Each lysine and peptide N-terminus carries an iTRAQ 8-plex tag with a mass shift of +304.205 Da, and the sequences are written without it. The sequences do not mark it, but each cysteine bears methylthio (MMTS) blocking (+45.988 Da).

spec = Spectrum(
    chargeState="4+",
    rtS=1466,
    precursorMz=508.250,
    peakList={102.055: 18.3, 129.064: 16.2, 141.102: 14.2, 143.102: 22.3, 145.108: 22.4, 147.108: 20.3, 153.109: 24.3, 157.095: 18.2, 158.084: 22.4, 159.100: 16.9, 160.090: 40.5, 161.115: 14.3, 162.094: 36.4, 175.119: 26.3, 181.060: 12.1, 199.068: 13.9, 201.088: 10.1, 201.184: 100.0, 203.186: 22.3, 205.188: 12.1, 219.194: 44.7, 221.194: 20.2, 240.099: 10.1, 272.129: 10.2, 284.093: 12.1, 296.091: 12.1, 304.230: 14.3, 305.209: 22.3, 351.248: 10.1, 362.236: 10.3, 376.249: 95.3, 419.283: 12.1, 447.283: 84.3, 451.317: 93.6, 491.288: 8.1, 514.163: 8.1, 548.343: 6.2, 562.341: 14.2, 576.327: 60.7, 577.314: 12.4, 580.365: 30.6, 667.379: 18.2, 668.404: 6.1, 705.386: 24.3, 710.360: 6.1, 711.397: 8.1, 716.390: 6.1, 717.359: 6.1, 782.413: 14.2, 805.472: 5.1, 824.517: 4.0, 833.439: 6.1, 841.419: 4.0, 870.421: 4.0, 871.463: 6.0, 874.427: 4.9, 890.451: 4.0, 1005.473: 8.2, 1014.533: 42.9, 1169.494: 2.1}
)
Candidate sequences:
- AAEEQGDDQDSEK - near certain
Modifications: only the fixed ones; Share of listed intensity explained: 37%; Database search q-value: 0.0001; From protein: Heterogeneous nuclear ribonucleoprotein U-like protein 2 (HNRNPUL2, Q1KMD3); Taxon: Homo sapiens; Stretches of unproven order: D8-Q9, D10-S11
Peak labels:
  102.055 E immonium
  376.249 b1+
  447.283 b2+
  451.317 y1+
  548.343 a3+
  562.341 y2-H2O+
  576.327 b3+
  580.365 y2+
  705.386 b4+
  782.413 y4+
  833.439 b5+
  890.451 b6+
  1005.473 b7+

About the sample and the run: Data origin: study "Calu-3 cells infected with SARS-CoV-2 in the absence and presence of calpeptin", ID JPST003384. The sample comes from Homo sapiens. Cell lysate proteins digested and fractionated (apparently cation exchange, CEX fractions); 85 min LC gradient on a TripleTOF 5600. The protease here was trypsin. The mass spectrometer used for acquisition was TripleTOF 5600.